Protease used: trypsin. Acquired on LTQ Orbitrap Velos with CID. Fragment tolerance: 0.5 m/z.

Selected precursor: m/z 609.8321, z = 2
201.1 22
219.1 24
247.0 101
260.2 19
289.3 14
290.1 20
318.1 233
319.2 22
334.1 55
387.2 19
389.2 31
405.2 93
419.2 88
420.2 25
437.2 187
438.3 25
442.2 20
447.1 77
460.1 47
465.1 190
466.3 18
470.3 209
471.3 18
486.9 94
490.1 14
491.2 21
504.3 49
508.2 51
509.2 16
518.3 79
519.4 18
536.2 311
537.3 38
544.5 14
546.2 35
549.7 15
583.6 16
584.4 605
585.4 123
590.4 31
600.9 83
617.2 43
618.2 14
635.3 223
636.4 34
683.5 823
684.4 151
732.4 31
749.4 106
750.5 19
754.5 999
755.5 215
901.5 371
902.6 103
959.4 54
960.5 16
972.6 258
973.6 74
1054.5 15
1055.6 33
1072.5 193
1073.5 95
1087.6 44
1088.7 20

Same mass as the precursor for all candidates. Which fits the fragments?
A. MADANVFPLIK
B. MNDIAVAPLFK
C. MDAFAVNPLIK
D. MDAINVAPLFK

C
How many b and y ions match? 12 for A, 6 for B, 18 for C and 9 for D.

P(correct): 99%
Annotation: 754.5 (y7+), 683.5 (y6+), 584.4 (y5+), 901.5 (y8+), 536.2 (b5+), 972.6 (y9+), 318.1 (b3+), 635.3 (b6+), 755.5 (y7+ isotope), 470.3 (y4+), 1072.5 (b10+), 465.1 (b4+), 437.2 (a4+), 684.4 (y6+ isotope), 585.4 (y5+ isotope), 749.4 (b7+), 902.6 (y8+ isotope), 247.0 (b2+), 1073.5 (b10+ isotope), 486.9 (y9++), 600.9 (parent-H2O++), 518.3 (b5-H2O+), 447.1 (b4-H2O+), 973.6 (y9+ isotope), 959.4 (b9+), 508.2 (a5+), 1087.6 (y10+), 617.2 (b6-H2O+), 537.3 (b5+ isotope), 636.4 (b6+ isotope), 1055.6 (b10-NH3+), 732.4 (b7-NH3+), 219.1 (a2+), 1088.7 (y10+ isotope), 290.1 (a3+), 260.2 (y2+), 750.5 (b7+ isotope), 466.3 (b4+ isotope), 519.4 (b5-H2O+ isotope), 471.3 (y4+ isotope), 960.5 (b9+ isotope), 1054.5 (b10-H2O+), 618.2 (b6-H2O+ isotope)